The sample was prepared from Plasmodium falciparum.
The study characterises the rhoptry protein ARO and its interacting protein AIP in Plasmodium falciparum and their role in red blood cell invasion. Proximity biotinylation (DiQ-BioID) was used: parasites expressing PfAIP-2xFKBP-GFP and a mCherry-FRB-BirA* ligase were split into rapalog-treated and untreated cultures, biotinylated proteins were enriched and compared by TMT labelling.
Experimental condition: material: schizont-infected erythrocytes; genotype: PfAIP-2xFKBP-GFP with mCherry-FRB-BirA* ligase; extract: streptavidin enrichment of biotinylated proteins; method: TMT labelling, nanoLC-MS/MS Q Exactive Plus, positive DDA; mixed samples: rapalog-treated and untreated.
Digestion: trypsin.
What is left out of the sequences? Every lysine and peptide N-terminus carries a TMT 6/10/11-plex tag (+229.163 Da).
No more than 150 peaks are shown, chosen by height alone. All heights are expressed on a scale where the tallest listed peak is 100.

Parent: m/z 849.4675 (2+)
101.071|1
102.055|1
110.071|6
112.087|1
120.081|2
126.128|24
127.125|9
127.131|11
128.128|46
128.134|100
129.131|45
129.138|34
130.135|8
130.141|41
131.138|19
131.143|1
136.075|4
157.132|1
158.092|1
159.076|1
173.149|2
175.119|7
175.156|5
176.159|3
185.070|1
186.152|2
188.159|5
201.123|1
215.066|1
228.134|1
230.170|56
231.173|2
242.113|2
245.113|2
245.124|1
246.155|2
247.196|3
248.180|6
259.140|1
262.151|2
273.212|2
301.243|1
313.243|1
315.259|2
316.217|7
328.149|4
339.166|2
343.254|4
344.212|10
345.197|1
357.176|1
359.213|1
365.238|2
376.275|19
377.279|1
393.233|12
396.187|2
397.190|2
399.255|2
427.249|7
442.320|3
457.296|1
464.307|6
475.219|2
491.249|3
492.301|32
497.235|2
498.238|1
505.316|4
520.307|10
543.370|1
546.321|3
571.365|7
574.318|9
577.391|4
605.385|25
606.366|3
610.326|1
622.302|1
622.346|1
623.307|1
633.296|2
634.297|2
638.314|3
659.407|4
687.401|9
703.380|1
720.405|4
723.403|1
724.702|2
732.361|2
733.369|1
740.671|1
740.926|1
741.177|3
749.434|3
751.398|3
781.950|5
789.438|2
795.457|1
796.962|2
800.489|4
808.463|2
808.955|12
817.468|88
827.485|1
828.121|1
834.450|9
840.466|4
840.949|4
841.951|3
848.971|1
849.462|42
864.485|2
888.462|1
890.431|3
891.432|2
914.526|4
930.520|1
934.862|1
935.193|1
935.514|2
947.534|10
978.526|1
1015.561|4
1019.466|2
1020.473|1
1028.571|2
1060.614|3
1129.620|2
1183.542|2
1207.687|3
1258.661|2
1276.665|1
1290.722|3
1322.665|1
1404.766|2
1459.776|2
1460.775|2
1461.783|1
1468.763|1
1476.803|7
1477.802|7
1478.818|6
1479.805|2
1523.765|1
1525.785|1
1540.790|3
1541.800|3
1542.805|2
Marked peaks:
* 376.275 = y1 +K
* 505.316 = y2 +E
* 606.366 = y3 +T
* 720.405 = y4 +N
* 834.450 = y5 +N
* 947.534 = y6 +L
* 1060.614 = y7 +I
* 1207.687 = y8 +F
* 344.212 = b1 +N
* 491.249 = b2 +M[Oxidation]
* 638.314 = b3 +F
* 751.398 = b4 +I
* 864.485 = b5 +L
* 978.526 = b6 +N
* 1322.665 = b9 +NTE
* 703.380 = y4-NH3
* 1290.722 = y9-CH4SO
* 427.249 = b2-CH4SO
* 574.318 = b3-CH4SO
* 687.401 = b4-CH4SO
* 800.489 = b5-CH4SO
* 914.526 = b6-CH4SO
* 1028.571 = b7-CH4SO
* 1129.620 = b8-CH4SO
* 1258.661 = b9-CH4SO
* 316.217 = a1
* 610.326 = a3
* 723.403 = a4
* 817.468 = parent-CH4SO²⁺
* 840.466 = parent-H2O²⁺
* 840.949 = parent-NH3²⁺
* 849.462 = parent²⁺
* 102.055 = imm. E
* 120.081 = imm. F
* 230.170 = intact tag
* 126.128 = tag reporter
* 127.125 = tag reporter
* 127.131 = tag reporter
* 128.128 = tag reporter
* 128.134 = tag reporter
* 129.131 = tag reporter
* 129.138 = tag reporter
* 130.135 = tag reporter
* 130.141 = tag reporter
* 131.138 = tag reporter
* 131.143 = tag reporter
* 231.173 = intact tag M+1
* 377.279 = y1 M+1
First choice: NM[Oxidation]FILNNTEK
Conf.: 0.99
Modified residues: oxidation on M2
Formula: C69[13C]8H126N16[15N]2O22S
Monoisotopic mass: 1696.9224 Da
Matched intensity: 69%
Cleavages seen: 9 of 9
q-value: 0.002
Protein match: Alpha/beta hydrolase, putative (PF3D7_0403800, Q8I1Z1)
Position in protein: 263-272
Organism: Plasmodium falciparum
Precursor neutral mass: 1696.920 Da